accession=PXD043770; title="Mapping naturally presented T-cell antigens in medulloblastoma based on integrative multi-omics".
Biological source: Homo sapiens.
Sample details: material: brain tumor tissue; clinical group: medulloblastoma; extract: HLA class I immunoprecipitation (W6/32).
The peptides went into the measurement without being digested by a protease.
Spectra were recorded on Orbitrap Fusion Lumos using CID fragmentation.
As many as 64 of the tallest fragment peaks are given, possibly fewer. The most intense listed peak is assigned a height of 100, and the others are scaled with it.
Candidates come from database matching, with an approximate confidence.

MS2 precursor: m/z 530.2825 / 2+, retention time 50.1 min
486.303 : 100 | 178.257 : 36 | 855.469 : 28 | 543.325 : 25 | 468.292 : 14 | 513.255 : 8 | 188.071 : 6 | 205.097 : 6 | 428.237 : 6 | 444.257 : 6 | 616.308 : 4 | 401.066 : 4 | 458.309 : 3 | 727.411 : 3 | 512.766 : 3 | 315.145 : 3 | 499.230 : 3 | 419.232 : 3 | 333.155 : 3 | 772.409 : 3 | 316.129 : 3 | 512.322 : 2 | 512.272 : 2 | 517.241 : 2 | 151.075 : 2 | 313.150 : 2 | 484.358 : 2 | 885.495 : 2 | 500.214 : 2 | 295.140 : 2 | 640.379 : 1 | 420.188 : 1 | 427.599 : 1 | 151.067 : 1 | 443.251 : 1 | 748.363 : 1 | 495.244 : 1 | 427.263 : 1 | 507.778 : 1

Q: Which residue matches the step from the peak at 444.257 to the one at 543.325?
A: The gap equals 99.068 and corresponds to valine (V), which has a residue mass of 99.068.

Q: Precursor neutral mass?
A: (m/z − 1.00728) × 2 = 1058.550 Da.

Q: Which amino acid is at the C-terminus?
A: Tryptophan, i.e. W.

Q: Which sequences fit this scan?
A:
1. SSLRVPSQW (confidence 99%)

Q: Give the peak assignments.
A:
b8	855.469
b5	543.325
y1	205.097
b8^2	428.237
b4	444.257
y5	616.308
b7	727.411
y2-H2O	315.145
y4-H2O	499.230
b8-H2O^2	419.232
y2	333.155
y6	772.409
y2-NH3	316.129
y4	517.241
PSQ internal	313.150
y7	885.495
y4-NH3	500.214
PSQ-H2O internal	295.140
b6	640.379
y3	420.188
y7^2	443.251

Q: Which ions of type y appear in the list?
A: y1, y2, y3, y4, y5, y6 and y7.